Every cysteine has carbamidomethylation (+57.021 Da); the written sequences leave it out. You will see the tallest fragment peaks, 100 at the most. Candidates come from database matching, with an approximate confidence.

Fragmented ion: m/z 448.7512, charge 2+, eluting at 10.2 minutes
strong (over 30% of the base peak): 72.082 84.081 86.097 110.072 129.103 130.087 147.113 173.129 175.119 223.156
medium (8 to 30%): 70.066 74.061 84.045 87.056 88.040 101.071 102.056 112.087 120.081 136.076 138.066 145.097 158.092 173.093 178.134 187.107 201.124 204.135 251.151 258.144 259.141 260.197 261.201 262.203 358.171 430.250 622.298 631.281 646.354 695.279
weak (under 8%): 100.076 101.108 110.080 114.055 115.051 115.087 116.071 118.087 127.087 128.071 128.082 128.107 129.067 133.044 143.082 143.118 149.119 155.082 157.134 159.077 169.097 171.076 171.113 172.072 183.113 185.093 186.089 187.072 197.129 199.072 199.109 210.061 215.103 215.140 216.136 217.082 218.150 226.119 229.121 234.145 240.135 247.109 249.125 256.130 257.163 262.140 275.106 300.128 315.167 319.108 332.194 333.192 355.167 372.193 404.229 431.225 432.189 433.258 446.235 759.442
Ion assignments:
110.072	H immonium
147.113	y1
129.103	y1-H2O
72.082	V immonium
86.097	L/I immonium
84.081	K-NH3 immonium
223.156	a2
130.087	y1-NH3
251.151	b2
84.045	Q-NH3 immonium
101.071	Q immonium
87.056	N immonium
646.354	y6
258.144	y2-NH3
74.061	T immonium
759.442	y7
332.194	y3
446.235	y4
315.167	y3-NH3
101.108	K immonium
257.163	y2-H2O
433.258	b4-H2O
Call: HITVNGQK
Confidence: 0.99
Competing matches: none close
Modified residues: none; Elemental formula: C38H65N13O12; Calculated mass: 895.4876 Da; Error: +0.3 ppm; Backbone bonds with an ion: 5 of 7; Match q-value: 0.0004; Protein match: Putative metallophosphoesterase F40B5.2 (F40B5.2, Q09320); Location: 348-355; Stretches of unproven order: T3-V4, G6-Q7

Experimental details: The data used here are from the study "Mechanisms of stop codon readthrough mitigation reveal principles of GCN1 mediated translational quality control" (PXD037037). Species in the dataset: Caenorhabditis elegans and Homo sapiens. Protein digestion was performed with trypsin. The measurements used Q Exactive HF as the mass spectrometer and HCD for fragmentation.